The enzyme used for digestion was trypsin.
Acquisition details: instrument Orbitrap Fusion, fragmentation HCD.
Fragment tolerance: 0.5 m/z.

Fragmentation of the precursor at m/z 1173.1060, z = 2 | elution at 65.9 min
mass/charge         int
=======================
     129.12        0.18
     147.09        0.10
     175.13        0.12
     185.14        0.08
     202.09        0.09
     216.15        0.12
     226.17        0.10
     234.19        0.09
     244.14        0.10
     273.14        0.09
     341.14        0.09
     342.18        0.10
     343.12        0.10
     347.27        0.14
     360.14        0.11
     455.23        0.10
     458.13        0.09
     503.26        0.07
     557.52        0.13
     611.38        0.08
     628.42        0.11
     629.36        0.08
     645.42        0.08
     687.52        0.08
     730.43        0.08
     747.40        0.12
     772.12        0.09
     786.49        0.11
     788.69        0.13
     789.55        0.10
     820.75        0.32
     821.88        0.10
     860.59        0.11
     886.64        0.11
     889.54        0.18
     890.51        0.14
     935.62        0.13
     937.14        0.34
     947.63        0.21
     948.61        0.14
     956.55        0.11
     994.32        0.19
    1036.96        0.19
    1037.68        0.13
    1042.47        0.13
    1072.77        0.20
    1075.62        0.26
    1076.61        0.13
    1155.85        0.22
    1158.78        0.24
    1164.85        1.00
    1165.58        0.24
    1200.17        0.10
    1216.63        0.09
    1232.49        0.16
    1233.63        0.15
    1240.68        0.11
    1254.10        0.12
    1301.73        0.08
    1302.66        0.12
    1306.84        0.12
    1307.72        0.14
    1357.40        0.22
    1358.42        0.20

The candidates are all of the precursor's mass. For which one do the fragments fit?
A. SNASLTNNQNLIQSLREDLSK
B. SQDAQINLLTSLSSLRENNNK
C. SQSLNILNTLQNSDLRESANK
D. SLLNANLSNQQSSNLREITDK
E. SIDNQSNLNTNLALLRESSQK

It's A: SNASLTNNQNLIQSLREDLSK. Matched fragment ions of the b and y series: 16 for A, 2 for B, 3 for C, 7 for D and 5 for E.

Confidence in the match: 99%
Annotation: y1-H2O 129.12 | y1 147.09 | b2-NH3 185.14 | b2 202.09 | y2-H2O 216.15 | y2 234.19 | b3 273.14 | b4-H2O 342.18 | b4-NH3 343.12 | y3 347.27 | b4 360.14 | b5-H2O 455.23 | y6-NH3 730.43 | y6 747.40 | y14-H2O 2+ 820.75 | y7 860.59 | y15 2+ 886.64 | y16 2+ 937.14 | y8 947.63 | y8 13C 948.61 | y19 2+ 1072.77 | y9 1075.62 | y9 13C 1076.61 | y11 1301.73